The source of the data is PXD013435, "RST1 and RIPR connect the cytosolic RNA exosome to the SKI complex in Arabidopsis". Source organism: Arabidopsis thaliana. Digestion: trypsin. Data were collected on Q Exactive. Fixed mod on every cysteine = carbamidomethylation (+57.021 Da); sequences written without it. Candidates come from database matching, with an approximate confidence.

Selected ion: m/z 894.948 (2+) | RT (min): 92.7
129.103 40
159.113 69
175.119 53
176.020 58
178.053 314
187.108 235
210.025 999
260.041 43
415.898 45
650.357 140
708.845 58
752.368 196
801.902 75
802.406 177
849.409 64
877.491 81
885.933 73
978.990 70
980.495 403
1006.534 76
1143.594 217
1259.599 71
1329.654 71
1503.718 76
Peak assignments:
m/z 175.119: y1 +R
m/z 650.357: y6
m/z 877.491: y8 +NL
m/z 1006.534: y9 +E
m/z 1143.594: y10 +H
m/z 1329.654: y12 +GE
m/z 708.845: y13^2 +S
m/z 1503.718: y14 +S
m/z 752.368: y14^2
m/z 801.902: y15^2 +V
m/z 187.108: b2 +SV
m/z 159.113: a2
m/z 885.933: precursor-H2O^2
Putative peptide: SVVSSGEHENLSLFAGR (99%)
Chemical formula: C76H121N23O27
Bonds covered: 9 of 16
Residues whose order the peaks leave open: S1-V2, G6-E7, N10-L11, S12-G16